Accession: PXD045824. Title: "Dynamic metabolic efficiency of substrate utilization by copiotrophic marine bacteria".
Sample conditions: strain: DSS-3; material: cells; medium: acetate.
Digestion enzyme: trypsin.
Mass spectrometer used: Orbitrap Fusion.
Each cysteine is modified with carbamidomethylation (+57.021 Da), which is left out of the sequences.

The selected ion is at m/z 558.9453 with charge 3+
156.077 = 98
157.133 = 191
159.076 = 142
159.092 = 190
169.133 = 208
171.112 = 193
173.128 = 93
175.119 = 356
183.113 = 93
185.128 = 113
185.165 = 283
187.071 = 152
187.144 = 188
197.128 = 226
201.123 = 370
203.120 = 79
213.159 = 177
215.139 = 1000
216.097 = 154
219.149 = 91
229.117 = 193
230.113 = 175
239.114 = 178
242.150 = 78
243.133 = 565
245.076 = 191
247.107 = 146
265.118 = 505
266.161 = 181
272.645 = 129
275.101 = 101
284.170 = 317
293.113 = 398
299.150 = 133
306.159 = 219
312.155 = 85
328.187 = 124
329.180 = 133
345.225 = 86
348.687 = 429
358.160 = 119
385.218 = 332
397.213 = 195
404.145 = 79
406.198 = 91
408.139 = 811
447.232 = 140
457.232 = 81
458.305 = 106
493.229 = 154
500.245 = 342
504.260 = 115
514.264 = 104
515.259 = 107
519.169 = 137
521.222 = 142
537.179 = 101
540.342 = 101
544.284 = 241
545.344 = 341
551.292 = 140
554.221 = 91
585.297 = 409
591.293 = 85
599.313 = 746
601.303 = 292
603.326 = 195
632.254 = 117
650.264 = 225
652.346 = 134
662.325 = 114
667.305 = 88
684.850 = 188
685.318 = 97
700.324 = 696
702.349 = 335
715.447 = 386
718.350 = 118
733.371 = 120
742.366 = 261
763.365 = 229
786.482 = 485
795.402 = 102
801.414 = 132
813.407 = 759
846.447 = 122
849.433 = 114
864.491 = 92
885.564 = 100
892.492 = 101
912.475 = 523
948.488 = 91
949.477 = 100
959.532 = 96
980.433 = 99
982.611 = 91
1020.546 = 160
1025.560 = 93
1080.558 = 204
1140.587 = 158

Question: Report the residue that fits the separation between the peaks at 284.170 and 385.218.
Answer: A gap of 101.048 fits threonine (T), residue mass 101.048.

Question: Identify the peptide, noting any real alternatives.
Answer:
- LEYEDIVLDAETHK - firm

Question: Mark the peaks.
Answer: 284.170 is y2, 385.218 is y3, 514.264 is y4, 585.297 is y5, 700.324 is y6, 813.407 is y7, 912.475 is y8, 1025.560 is y9, 1140.587 is y10, 243.133 is b2, 406.198 is b3, 650.264 is b5, 266.161 is y2-H2O, 795.402 is y7-H2O, 632.254 is b5-H2O, 215.139 is a2, 328.187 is DIV internal, 358.160 is EDI internal, 408.139 is YED internal, 521.222 is YEDI internal, 537.179 is EYED internal